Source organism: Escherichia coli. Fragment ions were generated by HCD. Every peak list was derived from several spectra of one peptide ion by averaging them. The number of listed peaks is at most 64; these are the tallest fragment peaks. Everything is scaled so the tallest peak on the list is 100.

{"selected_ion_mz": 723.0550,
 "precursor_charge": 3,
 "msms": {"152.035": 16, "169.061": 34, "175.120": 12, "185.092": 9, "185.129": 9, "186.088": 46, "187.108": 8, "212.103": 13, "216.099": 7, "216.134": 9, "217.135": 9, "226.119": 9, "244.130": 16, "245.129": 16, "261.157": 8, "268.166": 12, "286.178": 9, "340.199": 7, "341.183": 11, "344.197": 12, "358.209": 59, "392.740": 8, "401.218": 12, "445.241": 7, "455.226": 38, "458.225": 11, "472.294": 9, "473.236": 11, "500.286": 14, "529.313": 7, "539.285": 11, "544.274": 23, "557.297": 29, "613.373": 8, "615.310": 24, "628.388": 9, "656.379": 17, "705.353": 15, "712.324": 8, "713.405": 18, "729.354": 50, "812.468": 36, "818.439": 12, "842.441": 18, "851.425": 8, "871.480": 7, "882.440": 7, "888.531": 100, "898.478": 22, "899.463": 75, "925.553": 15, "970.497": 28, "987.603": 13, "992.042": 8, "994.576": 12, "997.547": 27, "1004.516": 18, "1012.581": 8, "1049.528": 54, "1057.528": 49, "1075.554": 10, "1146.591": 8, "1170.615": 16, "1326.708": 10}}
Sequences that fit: {"GQPSKPFVGVLSAGINAAS(+27.99)PNK": "high"}
Modifications: formylation on S19 | Monoisotopic mass: 2166.1433 Da | Matched intensity: 60% | Source protein: Maltose/maltodextrin-binding periplasmic protein (malE, P0AEX9) | Residues: 278-299 | Organism: Escherichia coli | Order not fixed by the main ion series: G1-Q2, P3-V8, N21-K22
Fragment annotation: 261.157: y2 | 358.209: y3 | 473.236: y4 | 544.274: y5 | 615.310: y6 | 729.354: y7 | 842.441: y8 | 899.463: y9 | 970.497: y10 | 1057.528: y11 | 1170.615: y12 | 1326.708: y14 | 186.088: b2 | 898.478: b9 | 997.547: b10 | 244.130: y2-NH3 | 340.199: y3-H2O | 341.183: y3-NH3 | 455.226: y4-H2O | 712.324: y7-NH3 | 882.440: y9-NH3 | 169.061: b2-NH3 | 185.092: int(PS) | 212.103: int(PN) | 216.099: int(SAG) | 216.134: int(SK) | 217.135: int(PF-CO) | 226.119: int(QP) | 245.129: int(PF) | 344.197: int(PFV) | 401.218: int(PFVG) | 472.294: int(KPFV) | 500.286: int(PFVGV) | 613.373: int(PFVGVL) | 656.379: int(PSKPFV)